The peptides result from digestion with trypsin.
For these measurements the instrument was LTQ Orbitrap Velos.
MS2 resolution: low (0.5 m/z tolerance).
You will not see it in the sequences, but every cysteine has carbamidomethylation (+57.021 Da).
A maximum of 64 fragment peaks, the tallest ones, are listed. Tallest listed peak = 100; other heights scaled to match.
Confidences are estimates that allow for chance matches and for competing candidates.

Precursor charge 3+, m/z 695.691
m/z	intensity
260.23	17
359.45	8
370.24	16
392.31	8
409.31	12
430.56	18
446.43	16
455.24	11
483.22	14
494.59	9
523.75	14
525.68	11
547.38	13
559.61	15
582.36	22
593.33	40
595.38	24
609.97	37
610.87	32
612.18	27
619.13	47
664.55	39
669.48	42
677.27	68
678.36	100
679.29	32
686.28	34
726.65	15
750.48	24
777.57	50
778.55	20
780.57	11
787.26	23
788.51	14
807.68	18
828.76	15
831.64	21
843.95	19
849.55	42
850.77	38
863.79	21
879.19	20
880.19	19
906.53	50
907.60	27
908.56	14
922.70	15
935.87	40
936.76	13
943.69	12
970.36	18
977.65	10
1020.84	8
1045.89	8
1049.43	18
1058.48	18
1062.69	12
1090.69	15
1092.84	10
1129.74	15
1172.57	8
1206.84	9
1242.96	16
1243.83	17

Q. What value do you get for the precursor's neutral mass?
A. A neutral mass of 2084.051 Da follows from (m/z − 1.00728) × 3.

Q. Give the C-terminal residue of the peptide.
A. K = lysine.

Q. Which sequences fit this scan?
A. {"FGSYPVVVGSSVEM[+15.9949]AEAVLK": 0.99}

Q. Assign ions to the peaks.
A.
m/z 260.23: y2
m/z 359.45: y3
m/z 455.24: b4
m/z 619.13: y12^2+
m/z 750.48: b7
m/z 777.57: y7
m/z 778.55: y7 iso1
m/z 828.76: b16^2+
m/z 849.55: b8
m/z 906.53: y8 or b9